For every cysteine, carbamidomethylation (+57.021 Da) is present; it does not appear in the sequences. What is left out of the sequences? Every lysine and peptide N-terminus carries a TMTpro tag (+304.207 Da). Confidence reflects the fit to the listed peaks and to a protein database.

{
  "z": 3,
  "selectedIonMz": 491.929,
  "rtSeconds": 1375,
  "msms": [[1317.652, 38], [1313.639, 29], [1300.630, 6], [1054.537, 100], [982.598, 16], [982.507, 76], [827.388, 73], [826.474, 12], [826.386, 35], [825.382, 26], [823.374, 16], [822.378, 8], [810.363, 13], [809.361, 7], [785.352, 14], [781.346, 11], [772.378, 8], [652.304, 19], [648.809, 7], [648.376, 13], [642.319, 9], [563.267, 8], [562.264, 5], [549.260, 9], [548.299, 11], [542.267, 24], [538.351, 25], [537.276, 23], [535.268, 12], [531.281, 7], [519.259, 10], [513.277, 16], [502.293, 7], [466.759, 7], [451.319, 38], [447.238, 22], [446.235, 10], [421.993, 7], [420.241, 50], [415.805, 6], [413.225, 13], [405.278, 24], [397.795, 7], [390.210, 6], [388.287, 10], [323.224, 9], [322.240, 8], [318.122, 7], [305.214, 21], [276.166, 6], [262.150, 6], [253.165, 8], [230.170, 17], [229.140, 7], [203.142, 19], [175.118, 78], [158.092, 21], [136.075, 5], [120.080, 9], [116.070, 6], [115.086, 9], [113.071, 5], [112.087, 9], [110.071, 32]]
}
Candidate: DLRQDEHTR (confidence 99%)
Modified residues: only the fixed ones
Molecular formula: C54[13C]7H101N19[15N]2O21
Calculated mass: 1472.7656 Da
Explained intensity: 35%
Taxon: Mus musculus
Explained peaks:
imm. H 110.071
imm. R-NH3 112.087
y1-NH3 158.092
y1 175.118
y2 276.166
cleaved tag 305.214
y3 413.225
b1 420.241
b5^2+ 466.759
internal LRQD 513.277
y8-NH3^2+ 519.259
b6^2+ 531.281
y4 542.267
y6 785.352
y8 1054.537

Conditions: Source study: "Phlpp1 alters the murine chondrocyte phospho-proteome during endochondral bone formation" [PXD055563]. Species sampled: Mus musculus. Cleavage enzyme: trypsin. The instrument used was Orbitrap Fusion Lumos.